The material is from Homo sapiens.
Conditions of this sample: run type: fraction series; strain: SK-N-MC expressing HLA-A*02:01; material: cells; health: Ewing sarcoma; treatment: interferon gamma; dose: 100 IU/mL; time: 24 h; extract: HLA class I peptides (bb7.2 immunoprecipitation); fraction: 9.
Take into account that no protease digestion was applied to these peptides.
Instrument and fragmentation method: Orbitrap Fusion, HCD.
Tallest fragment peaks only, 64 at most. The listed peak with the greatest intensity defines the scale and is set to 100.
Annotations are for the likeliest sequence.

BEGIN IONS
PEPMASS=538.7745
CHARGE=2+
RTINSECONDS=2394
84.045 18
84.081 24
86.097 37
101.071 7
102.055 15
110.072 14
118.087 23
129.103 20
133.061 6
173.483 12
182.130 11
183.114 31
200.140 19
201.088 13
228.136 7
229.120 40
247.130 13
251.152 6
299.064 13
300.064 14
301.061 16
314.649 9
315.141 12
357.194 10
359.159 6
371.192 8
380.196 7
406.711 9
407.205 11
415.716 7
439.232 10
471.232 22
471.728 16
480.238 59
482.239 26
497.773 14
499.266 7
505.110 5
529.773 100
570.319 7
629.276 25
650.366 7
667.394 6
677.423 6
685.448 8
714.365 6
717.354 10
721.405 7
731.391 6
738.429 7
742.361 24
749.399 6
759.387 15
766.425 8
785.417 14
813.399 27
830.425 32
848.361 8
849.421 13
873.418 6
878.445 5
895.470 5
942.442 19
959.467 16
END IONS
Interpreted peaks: 529.773: precursor-H2O^2+ | 480.238: b8^2+ | 229.120: y2-H2O | 86.097: Imm-L/I | 830.425: b7 | 813.399: b7-NH3 | 482.239: b4-NH3 | 629.276: b5-NH3 | 742.361: b6-NH3 | 118.087: y1 | 471.232: b8-H2O^2+ | 200.140: a2 | 942.442: b8-NH3 | 84.045: Imm-E-H2O | 471.728: b8-NH3^2+ | 959.467: b8 | 102.055: Imm-E | 759.387: b6 | 785.417: y7-CH4SO | 247.130: y2 | 201.088: AE internal | 849.421: y7 | 315.141: b5-NH3^2+ | 407.205: b7-NH3^2+ | 314.649: b5-H2O^2+ | 406.711: b7-H2O^2+ | 766.425: b7-CH4SO | 371.192: b6-H2O^2+ | 415.716: b7^2+ | 499.266: b4 | 101.071: a1 | 228.136: b2 | 380.196: b6^2+ | 731.391: a6 | 895.470: b8-CH4SO
Candidate: QVDRM(ox)LAEV (99%)
Chemical formula: C44H77N13O16S; Intensity explained: 70%; Backbone bonds with an ion: 5 of 8; Measured neutral mass: 1075.534 Da